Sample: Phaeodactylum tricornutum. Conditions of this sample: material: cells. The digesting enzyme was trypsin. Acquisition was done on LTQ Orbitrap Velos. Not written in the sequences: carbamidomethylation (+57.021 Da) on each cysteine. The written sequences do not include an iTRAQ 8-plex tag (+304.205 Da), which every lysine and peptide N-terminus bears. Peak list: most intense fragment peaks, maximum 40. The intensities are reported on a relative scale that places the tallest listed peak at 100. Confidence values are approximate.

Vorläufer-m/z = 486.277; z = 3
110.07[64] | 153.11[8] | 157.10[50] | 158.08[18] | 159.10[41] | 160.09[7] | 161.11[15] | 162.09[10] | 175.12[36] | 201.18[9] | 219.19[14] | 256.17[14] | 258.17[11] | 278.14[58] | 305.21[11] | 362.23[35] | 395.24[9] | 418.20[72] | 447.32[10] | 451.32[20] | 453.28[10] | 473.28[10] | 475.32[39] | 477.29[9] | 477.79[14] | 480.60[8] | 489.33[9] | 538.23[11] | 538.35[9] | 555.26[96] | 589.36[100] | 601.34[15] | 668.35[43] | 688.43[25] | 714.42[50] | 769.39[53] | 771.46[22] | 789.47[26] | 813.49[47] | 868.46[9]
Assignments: y1 (175.12) | y4 (418.20) | y5 (555.26) | y5^2+ (278.14) | y6 (668.35) | y7 (769.39) | y8 (868.46) | b1 (362.23) | b2 (475.32) | b3 (589.36) | b4 (688.43) | b5 (789.47) | y5-17 (538.23) | b5-18 (771.46) | a2 (447.32) | parent-17^3+ (480.60) | immonium H (110.07) | tag ion (305.21)
Proposed peptides:
  GLNVTIHGGER | very strong
Cleavages seen: 8 of 10 | Source protein: Uncharacterized protein (PHATRDRAFT_20872, B7G1J7) | Protein positions: 1088-1098 | Species: Phaeodactylum tricornutum | Precursor neutral mass: 1455.809 Da | Residues whose order the peaks leave open: G8-E10